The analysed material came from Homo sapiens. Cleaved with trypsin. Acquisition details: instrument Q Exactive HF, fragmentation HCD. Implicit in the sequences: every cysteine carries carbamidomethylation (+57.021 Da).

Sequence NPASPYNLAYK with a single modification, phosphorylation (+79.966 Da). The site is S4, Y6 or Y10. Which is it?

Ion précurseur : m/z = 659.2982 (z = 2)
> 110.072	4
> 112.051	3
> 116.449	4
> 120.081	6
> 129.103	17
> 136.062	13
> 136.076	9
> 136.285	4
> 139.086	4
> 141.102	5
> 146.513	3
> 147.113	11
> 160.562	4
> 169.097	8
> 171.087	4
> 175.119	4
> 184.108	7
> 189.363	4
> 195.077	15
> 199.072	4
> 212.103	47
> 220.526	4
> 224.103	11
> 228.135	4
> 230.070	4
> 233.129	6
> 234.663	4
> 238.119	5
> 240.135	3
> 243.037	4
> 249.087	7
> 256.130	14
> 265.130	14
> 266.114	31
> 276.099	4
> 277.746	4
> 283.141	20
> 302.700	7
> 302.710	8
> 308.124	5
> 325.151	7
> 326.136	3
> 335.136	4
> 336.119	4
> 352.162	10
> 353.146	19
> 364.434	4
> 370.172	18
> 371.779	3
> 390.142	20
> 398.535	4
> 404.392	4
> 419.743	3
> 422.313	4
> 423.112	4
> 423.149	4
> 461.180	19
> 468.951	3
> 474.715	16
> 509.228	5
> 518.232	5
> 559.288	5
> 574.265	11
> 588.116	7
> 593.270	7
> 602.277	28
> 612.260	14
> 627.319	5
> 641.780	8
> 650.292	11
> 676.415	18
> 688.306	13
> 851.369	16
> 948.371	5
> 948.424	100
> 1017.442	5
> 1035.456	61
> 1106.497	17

Fits Y10, not Y6: y2 at 390.142, y3 at 461.180 and y5 at 688.306. A fit to y2 at 390.142, y3 at 461.180 and y7 at 948.424 is obtained with Y10 and not with S4. The peptide is NPASPYNLAY(ph)K, with the modification on Y10.

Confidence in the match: 0.99
Fragment assignments:
948.424  y7
1035.456  y8
212.103  b2
266.114  b3-NH3
602.277  y10(2+)
283.141  b3
390.142  y2
353.146  b4-NH3
461.180  y3
370.172  b4
1106.497  y9
129.103  y1-H2O
474.715  y7(2+)
851.369  y6
195.077  b2-NH3
265.130  b3-H2O
256.130  internal-PAS
688.306  y5
147.113  y1
574.265  y4
650.292  precursor-H2O(2+)
352.162  b4-H2O
136.076  imm Y
169.097  internal-PA
593.270  y10-H2O(2+)
184.108  a2
1017.442  y8-H2O
518.232  y8(2+)
559.288  internal-PYNLA
238.119  internal-PAS-H2O
141.102  internal-PA-CO
509.228  y8-H2O(2+)
228.135  internal-NL